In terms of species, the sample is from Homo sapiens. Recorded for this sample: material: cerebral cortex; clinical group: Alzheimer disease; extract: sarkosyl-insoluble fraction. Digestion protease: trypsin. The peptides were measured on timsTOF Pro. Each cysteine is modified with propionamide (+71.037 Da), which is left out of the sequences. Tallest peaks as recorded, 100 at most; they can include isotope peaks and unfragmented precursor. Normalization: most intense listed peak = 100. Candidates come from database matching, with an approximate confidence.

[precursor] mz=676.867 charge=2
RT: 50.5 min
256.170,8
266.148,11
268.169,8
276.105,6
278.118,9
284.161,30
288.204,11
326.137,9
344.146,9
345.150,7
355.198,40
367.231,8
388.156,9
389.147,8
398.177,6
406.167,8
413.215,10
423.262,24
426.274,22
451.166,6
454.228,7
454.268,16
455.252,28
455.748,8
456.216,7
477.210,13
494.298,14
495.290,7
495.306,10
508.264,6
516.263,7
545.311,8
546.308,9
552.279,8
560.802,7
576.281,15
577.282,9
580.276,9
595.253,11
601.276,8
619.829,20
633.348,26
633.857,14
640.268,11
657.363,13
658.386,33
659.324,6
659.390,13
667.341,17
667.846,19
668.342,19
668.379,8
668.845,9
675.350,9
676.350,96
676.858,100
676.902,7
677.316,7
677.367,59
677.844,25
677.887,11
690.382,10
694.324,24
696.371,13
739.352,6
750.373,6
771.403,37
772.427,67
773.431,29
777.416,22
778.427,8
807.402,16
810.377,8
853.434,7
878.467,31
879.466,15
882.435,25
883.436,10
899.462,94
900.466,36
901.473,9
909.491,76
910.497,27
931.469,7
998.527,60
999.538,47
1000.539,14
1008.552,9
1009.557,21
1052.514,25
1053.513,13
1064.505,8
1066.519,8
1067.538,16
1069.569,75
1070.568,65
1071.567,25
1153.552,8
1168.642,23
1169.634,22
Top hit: SPVAVQNYAYLK
Match probability: 99%
PTMs: none
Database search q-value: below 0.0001
Protein: T-complex protein 11-like protein 1 (TCP11L1, Q9NUJ3)
Species: Homo sapiens
Peptide ends: one end was not made by the enzyme
Fragment matches: b3-H2O at 266.148, b3 at 284.161, b4 at 355.198, int AVQN at 413.215, y3 at 423.262, a5 at 426.274, b5 at 454.268, int QNYA at 477.210, y4 at 494.298, int PVAVQ at 495.290, y11^2+ at 633.348, y5 at 657.363, a7 at 668.379, b7 at 696.371, y6 at 771.403, y7-NH3 at 882.435, y7-NH3 M+1 at 883.436, y7 at 899.462, y7 M+1 at 900.466, y7 M+2 at 901.473, y8 at 998.527, y8 M+1 at 999.538, y8 M+2 at 1000.539, y9 at 1069.569, y9 M+1 at 1070.568, y9 M+2 at 1071.567, y10 at 1168.642